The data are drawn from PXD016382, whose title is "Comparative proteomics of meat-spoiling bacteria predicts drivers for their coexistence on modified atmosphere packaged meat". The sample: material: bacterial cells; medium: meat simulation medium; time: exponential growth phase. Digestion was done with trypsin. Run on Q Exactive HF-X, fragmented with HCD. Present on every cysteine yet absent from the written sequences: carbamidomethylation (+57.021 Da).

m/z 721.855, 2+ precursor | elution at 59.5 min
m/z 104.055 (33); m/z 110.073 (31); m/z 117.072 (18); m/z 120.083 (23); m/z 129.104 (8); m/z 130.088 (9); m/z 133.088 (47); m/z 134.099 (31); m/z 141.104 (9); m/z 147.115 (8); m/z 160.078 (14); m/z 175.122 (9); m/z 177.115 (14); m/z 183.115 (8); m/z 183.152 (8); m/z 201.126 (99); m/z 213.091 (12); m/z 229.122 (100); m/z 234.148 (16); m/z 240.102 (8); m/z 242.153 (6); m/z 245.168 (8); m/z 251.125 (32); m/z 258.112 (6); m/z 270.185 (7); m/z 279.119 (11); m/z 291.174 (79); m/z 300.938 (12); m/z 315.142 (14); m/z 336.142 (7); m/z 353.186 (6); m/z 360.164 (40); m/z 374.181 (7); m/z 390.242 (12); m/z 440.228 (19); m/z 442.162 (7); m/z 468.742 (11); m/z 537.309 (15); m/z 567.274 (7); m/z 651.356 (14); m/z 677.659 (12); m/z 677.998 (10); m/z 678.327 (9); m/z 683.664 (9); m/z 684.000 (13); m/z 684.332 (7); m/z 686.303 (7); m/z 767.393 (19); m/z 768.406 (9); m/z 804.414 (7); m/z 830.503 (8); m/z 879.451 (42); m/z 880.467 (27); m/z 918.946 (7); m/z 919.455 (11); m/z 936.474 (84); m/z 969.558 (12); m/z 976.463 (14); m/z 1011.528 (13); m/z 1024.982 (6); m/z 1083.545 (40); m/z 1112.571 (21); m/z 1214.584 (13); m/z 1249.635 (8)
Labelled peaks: 104.06 -> Imm-M, 120.08 -> Imm-F, 129.10 -> y1-H2O, 130.09 -> y1-NH3, 147.12 -> y1, 201.13 -> a2, 229.12 -> b2, 234.15 -> y2, 251.13 -> int(MF-CO), 279.12 -> int(MF), 336.14 -> int(MFG), 360.16 -> b3, 390.24 -> y4, 440.23 -> y8++, 468.74 -> y9++, 537.31 -> y5, 651.36 -> y6, 879.45 -> y8, 919.46 -> y9-NH3, 936.47 -> y9, 1083.55 -> y10, 1214.58 -> y11
Candidate sequences:
1. DIMFGPMNFGVSK | 0.99
Modifications: none; Elemental formula: C65H99N15O18S2; Calculated monoisotopic mass: 1441.6734 Da; Matched intensity: 52%; Bond coverage: 9 of 12; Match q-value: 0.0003; Source protein: Energy-coupling factor transporter ATP-binding protein EcfA2 (ecfAB, A0A1D2KUS5); Protein's organism: Brochothrix thermosphacta; Residues the ladder does not order: D1-I2, P6-M7, G10-V11
Probably co-isolated: LPDNDSGTLHTMLSTFAWR/3 at m/z 721.36, with 175.12 -> y1, 767.39 -> y6, 1011.53 -> y8, 1112.57 -> y9, 1249.64 -> y10